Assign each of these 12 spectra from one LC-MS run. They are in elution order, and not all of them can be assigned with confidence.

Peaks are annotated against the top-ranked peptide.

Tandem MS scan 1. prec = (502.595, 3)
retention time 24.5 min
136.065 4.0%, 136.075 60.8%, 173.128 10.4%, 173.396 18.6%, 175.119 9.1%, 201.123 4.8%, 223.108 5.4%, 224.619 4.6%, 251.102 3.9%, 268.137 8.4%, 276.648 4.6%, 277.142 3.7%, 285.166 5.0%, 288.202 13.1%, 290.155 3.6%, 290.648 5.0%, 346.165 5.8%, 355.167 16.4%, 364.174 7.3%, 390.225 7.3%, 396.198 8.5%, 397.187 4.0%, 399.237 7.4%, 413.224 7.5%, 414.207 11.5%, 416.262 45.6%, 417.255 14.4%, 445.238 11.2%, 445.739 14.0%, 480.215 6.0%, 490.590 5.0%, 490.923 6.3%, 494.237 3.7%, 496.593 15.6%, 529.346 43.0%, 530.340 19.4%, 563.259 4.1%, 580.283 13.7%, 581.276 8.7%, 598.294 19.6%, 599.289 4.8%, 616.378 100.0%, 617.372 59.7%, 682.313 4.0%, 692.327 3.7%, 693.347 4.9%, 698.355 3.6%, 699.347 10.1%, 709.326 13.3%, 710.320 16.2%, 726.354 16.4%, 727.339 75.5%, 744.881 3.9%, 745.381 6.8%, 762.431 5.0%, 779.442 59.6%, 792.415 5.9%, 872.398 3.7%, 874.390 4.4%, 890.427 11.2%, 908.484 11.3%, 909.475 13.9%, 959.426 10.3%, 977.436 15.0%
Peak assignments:
y1 +R	175.119
y2 +L	288.202
y3 +Q	416.262
y4 +I	529.346
y5 +S	616.378
y6 +Y	779.442
y6++	390.225
y7 +E	908.484
b2 +QR	285.166
b3 +Q(deam)	414.207
b5 +PS	598.294
b6 +E	727.339
b6++	364.174
b8 +YS	977.436
y3-NH3	399.237
y7-H2O++	445.739
b2-NH3	268.137
b3-H2O	396.198
b3-NH3	397.187
b4-NH3	494.237
b5-H2O	580.283
b5-H2O++	290.648
b6-H2O	709.326
b6-H2O++	355.167
b7-H2O	872.398
b8-H2O	959.426
b8-H2O++	480.215
a6	699.347
precursor-H2O+++	496.593
internal-SI-CO	173.128
internal-SI	201.123
internal-YS-CO	223.108
internal-YS	251.102
immonium Y	136.075
Best candidate: QRQ(deam)PSEYSIQLR
Est. probability: 0.90
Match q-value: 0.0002; Species: Ferrimicrobium acidiphilum

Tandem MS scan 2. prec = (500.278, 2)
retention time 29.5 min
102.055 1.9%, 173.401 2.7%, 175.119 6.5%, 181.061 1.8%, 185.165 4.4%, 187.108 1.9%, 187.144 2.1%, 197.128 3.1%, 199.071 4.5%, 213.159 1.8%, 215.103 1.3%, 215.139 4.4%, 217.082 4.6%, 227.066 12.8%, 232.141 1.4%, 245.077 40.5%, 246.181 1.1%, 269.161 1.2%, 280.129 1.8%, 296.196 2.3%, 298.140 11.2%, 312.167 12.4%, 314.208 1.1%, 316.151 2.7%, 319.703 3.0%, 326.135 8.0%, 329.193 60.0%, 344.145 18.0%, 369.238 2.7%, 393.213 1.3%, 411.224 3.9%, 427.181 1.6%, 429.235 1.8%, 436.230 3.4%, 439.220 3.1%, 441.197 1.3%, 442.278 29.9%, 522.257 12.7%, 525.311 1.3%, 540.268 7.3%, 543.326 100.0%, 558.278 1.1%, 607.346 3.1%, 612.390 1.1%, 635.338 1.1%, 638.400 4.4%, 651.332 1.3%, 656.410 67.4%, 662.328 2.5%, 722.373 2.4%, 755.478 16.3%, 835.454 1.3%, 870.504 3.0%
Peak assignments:
y1 +R	175.119
y2 +G	232.141
y3 +P	329.193
y4 +I	442.278
y5 +T	543.326
y6 +L	656.410
y7 +V	755.478
y8 +D	870.504
b2 +ED	245.077
b3 +V	344.145
b5 +LT	558.278
y3-NH3	312.167
y5-H2O	525.311
y6-H2O	638.400
y6-H2O++	319.703
y7-H2O++	369.238
b2-H2O	227.066
b3-H2O	326.135
b4-H2O	439.220
b5-H2O	540.268
a1	102.055
a2	217.082
a3	316.151
internal-VL-CO	185.165
internal-DV-CO	187.108
internal-LT-CO	187.144
internal-LT-H2O	197.128
internal-VL	213.159
internal-DV	215.103
internal-LT	215.139
internal-VLT-H2O	296.196
internal-VLT	314.208
internal-DVLT	429.235
Best candidate: EDVLTIPGR
Est. probability: 0.99
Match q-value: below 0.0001; Species: Ferrimicrobium acidiphilum

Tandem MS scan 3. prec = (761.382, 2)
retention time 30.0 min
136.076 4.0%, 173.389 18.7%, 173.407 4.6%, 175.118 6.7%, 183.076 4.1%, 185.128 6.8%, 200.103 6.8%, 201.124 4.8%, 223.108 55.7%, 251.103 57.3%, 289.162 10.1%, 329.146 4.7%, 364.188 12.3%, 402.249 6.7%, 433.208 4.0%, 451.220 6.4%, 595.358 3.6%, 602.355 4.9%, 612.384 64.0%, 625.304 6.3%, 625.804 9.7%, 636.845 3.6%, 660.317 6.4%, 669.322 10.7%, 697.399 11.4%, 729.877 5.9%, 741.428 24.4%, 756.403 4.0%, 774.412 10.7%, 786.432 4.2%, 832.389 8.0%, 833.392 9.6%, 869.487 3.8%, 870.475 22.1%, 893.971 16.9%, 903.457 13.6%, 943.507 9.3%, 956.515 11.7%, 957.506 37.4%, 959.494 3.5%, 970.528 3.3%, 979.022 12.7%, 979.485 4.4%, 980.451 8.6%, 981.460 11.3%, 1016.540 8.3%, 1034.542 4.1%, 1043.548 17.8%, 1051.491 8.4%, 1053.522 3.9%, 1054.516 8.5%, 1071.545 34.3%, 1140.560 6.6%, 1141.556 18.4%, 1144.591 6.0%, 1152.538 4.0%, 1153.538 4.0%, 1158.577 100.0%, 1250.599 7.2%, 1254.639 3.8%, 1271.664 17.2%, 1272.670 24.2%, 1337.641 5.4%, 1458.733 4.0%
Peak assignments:
y1 +R	175.118
y2 +N	289.162
y3 +L	402.249
y5 +PL	612.384
y6 +Q(deam)	741.428
y7 +Q(deam)	870.475
y8 +S	957.506
y9 +N	1071.545
y10 +S	1158.577
y11 +I	1271.664
b2 +SY	251.103
b3 +I	364.188
b4 +S	451.220
y5-NH3	595.358
y9-NH3	1054.516
y10-H2O	1140.560
y10-NH3	1141.556
y11-NH3	1254.639
b4-H2O	433.208
a2	223.108
internal-IS	201.124
immonium Y	136.076
y11 isotope	1272.670
Best candidate: SYISNSQ(deam)Q(deam)PLLNR
Est. probability: 0.98
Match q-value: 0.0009; Species: Ferrimicrobium acidiphilum

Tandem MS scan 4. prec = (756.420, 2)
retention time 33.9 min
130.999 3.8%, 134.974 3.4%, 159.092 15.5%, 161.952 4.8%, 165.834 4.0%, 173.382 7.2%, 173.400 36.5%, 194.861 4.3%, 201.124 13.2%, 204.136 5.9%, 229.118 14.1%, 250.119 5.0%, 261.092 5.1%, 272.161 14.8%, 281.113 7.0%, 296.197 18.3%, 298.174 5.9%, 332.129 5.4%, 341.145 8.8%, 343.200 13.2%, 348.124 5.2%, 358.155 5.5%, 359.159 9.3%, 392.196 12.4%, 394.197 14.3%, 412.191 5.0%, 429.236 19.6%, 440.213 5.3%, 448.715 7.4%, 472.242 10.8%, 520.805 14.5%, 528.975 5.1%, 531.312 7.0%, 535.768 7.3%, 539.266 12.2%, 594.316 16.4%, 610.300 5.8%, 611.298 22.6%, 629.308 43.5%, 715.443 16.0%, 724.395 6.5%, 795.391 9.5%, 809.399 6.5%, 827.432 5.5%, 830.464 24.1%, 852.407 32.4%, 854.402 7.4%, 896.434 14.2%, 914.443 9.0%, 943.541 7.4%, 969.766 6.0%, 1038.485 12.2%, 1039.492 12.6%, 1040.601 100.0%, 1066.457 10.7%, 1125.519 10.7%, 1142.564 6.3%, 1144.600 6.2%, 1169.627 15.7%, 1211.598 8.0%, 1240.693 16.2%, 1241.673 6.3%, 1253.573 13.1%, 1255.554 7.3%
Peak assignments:
y5	531.312
y7 +AI	715.443
y8 +N(deam)	830.464
y9 +I	943.541
y10 +P	1040.601
y10++	520.805
y11 +E	1169.627
y12 +A	1240.693
b3 +SAI	272.161
b4 +A	343.200
b5 +E	472.242
Best candidate: SAIAEPIN(deam)AIVDAVK
Est. probability: 0.98
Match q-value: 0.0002; Species: Ferrimicrobium acidiphilum

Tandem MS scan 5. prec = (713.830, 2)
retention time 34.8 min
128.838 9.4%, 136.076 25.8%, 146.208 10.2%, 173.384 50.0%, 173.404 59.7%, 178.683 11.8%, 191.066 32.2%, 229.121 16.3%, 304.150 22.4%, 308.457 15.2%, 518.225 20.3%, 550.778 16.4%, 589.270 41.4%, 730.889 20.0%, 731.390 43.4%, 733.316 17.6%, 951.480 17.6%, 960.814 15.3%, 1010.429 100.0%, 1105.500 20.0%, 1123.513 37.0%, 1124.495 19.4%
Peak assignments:
y2 +DG	191.066
y3 +I	304.150
b5	518.225
b6 +A	589.270
b8 +SG	733.316
b11 +GYG	1010.429
b12 +L	1123.513
b12-H2O	1105.500
immonium Y	136.076
Best candidate: AIM(ox)DAASGGYGLIDG
Est. probability: 0.90
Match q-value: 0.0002; Species: Ferrimicrobium acidiphilum

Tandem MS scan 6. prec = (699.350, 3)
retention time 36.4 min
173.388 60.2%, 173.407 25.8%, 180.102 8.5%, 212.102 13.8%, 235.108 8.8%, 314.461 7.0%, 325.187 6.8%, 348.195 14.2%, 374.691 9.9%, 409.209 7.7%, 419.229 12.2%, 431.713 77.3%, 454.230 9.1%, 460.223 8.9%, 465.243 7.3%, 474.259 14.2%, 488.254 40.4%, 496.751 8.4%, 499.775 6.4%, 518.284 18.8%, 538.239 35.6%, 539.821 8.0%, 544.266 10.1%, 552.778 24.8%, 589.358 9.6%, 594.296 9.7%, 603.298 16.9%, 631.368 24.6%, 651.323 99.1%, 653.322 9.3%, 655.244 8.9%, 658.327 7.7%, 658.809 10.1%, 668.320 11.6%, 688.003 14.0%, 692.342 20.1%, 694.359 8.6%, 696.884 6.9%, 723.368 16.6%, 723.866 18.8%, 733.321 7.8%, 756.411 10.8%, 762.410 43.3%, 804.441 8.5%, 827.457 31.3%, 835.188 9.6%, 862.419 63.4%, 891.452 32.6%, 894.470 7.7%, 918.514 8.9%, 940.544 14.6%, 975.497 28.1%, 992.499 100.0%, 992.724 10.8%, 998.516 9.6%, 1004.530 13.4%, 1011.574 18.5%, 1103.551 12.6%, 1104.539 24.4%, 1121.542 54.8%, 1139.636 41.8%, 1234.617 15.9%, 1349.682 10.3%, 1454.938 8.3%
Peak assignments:
y4	518.284
y5 +L	631.368
y6 +M	762.410
y7 +E	891.452
y8 +T	992.499
y8++	496.751
y9 +E	1121.542
y10 +L	1234.617
y12++ +PN	723.368
b4	538.239
b5 +L	651.323
b6++ +P	374.691
b7 +N	862.419
b7++	431.713
b8 +L	975.497
b8++	488.254
b9 +E	1104.539
b9++	552.778
b10++ +T	603.298
b9-NH3++	544.266
b10-H2O++	594.296
b11-H2O++	658.809
internal-PN	212.102
internal-LPN	325.187
internal-PNLE	454.230
y12++ isotope	723.866
Best candidate: RHQ(deam)DLPNLETEMLEEIK
Est. probability: 0.95
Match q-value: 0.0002; Species: Ferrimicrobium acidiphilum

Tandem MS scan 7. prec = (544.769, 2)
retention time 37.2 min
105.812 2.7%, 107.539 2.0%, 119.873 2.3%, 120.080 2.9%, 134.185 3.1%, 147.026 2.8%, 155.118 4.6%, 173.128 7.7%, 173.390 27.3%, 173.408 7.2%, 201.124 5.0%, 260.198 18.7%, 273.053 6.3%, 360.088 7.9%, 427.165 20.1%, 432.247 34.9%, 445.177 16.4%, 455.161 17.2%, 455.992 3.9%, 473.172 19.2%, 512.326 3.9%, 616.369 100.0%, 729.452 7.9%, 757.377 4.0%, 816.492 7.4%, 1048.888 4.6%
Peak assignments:
y2 +LK	260.198
y4 +GD	432.247
y6 +AI	616.369
y7 +I	729.452
y8 +S	816.492
b2 +C(pyrocam)E	273.053
b3 +S	360.088
b4 +I	473.172
b4-H2O	455.161
a4	445.177
internal-SI-CO	173.128
internal-SI	201.124
Best candidate: C(pyrocam)ESIAIGDLK
Est. probability: 0.75

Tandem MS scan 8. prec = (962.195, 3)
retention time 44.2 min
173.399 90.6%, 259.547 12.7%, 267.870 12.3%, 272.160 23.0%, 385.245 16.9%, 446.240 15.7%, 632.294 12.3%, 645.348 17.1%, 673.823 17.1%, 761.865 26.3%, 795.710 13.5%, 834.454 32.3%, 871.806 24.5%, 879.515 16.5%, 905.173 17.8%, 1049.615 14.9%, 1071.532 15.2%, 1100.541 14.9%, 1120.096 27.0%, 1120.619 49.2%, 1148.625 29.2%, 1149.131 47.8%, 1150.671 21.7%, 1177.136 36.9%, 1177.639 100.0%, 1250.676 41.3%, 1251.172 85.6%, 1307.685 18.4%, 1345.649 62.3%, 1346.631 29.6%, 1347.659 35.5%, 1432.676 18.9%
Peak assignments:
y8	879.515
y10 +GL	1049.615
y11 +T	1150.671
y22++	1148.625
y23++ +G	1177.136
y24++ +F	1250.676
y25+++ +L	871.806
b3 +TAV	272.160
b4 +L	385.245
y22++ isotope	1149.131
y23++ isotope	1177.639
y24++ isotope	1251.172
Best candidate: TAVLFGGPSPEHDISILTGLQAAHALLR
Est. probability: 0.90
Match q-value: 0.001; Species: Ferrimicrobium acidiphilum

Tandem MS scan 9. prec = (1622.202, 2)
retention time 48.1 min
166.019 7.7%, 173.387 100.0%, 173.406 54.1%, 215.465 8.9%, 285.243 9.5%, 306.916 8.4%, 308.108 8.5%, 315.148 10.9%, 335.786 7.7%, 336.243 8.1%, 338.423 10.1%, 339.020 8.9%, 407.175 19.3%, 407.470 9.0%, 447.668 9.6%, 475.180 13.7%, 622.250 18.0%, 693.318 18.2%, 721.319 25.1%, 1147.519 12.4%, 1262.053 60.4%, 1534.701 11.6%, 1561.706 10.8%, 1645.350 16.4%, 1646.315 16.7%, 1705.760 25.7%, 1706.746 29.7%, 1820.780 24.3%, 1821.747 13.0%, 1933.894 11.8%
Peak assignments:
y10	1147.519
y15	1534.701
y17 +GN	1705.760
y18 +N(deam)	1820.780
y19 +L	1933.894
y25++	1262.053
b2 +WQ	315.148
b3 +C(cam)	475.180
b4 +F	622.250
b5 +V	721.319
internal-C(cam)FV	407.175
Best candidate: WQC(cam)FVPC(cam)GAGFLN(deam)GNGGAMASTGYMAGFWK
Est. probability: 0.60
Lower-ranked matches: WQC(cam)FVPC(cam)GAGFLNGN(deam)GGAMASTGYMAGFWK [0.30]
Species: Ferrimicrobium acidiphilum

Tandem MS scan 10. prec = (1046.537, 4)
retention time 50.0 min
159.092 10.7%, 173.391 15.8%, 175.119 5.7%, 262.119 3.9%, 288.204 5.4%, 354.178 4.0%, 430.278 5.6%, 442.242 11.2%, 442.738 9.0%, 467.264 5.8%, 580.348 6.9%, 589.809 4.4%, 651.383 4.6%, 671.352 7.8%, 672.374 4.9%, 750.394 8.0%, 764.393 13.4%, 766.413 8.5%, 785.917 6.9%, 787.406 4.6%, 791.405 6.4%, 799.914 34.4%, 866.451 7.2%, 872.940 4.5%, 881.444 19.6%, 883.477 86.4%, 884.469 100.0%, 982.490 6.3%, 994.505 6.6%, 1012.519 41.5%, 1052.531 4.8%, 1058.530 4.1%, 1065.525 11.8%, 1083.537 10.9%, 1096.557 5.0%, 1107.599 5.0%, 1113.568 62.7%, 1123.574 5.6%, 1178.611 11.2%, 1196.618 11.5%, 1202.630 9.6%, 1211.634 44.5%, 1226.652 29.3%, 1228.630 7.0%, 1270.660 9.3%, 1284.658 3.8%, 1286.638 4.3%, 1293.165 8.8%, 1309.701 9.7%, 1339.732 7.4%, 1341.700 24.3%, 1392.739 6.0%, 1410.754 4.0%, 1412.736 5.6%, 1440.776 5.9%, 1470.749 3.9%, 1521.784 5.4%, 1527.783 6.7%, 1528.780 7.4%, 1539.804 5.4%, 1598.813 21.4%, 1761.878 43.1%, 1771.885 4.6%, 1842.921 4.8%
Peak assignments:
y1 +R	175.119
y2 +I	288.204
y4 +AA	430.278
y8	883.477
y8++	442.242
y9 +Q(deam)	1012.519
y10 +T	1113.568
y11 +L	1226.652
y12 +L	1339.732
y13 +T	1440.776
y16 +DSE	1771.885
y17 +A	1842.921
y24++	1211.634
y25++ +Y	1293.165
b2 +FN	262.119
b6	672.374
b9 +AHN	994.505
b10 +L	1107.599
b11 +Y	1270.660
b12 +A	1341.700
b12++	671.352
b13 +W	1527.783
b13++	764.393
b14 +A	1598.813
b14++	799.914
b15 +Y	1761.878
b15++	881.444
y8-NH3	866.451
y24-H2O++	1202.630
y25-NH3++	1284.658
b14-NH3++	791.405
internal-PGAAG	354.178
internal-PGAAGI	467.264
immonium W	159.092
b13 isotope	1528.780
Best candidate: FNLTPVAHNLYAWAYPGAAGILADSETLLTQ(deam)PNNQAAIR
Est. probability: 0.35
Lower-ranked matches: FNLTPVAHNLYAWAYPGAAGILADSETLLTQPN(deam)NQAAIR [0.25]; FNLTPVAHNLYAWAYPGAAGILADSETLLTQPNNQ(deam)AAIR [0.25]; FNLTPVAHNLYAWAYPGAAGILADSETLLTQPNN(deam)QAAIR [0.15]
Species: Ferrimicrobium acidiphilum

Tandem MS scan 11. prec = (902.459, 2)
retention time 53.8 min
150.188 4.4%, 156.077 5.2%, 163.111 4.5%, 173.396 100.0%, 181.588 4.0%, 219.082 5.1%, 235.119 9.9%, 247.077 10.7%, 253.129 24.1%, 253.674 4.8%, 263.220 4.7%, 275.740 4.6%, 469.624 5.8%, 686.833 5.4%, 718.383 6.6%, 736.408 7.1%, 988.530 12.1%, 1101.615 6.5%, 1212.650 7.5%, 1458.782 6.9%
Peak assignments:
y1 +H	156.077
y2 +P	253.129
y9	988.530
y10 +L	1101.615
y13 +TQQ	1458.782
b2 +DM	247.077
y2-H2O	235.119
y11-NH3	1212.650
a2	219.082
Best candidate: DMVTQQLGTFLGFIPH
Est. probability: 0.90
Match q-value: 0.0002; Species: Ferrimicrobium acidiphilum

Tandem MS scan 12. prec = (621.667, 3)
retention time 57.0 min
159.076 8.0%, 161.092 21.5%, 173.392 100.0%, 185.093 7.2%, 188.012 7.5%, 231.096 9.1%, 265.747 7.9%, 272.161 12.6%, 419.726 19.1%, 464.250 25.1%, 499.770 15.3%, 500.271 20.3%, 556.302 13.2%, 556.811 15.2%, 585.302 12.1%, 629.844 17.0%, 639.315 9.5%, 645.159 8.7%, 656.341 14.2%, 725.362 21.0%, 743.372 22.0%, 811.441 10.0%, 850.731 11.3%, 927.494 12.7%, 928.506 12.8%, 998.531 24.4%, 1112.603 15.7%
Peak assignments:
y2 +AA	161.092
b2 +SA	159.076
b3 +L	272.161
b6 +QNA	585.302
b7 +A	656.341
b8 +S	743.372
b10 +IA	927.494
b11 +A	998.531
b7-NH3	639.315
b8-H2O	725.362
Best candidate: SALQNAASIAALFLTTEAA
Est. probability: 0.90
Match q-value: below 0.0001; Species: Ferrimicrobium acidiphilum

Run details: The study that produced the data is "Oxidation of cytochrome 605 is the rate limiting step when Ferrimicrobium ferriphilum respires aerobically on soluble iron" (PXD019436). The specimen is from Ferrimicrobium acidiphilum DSM 19497. Recorded for this sample: run type: fraction series; strain: DSM 19497; material: cells; fraction: basic reverse phase fraction 06. The proteins were cleaved with trypsin. Setup: Orbitrap Fusion, HCD.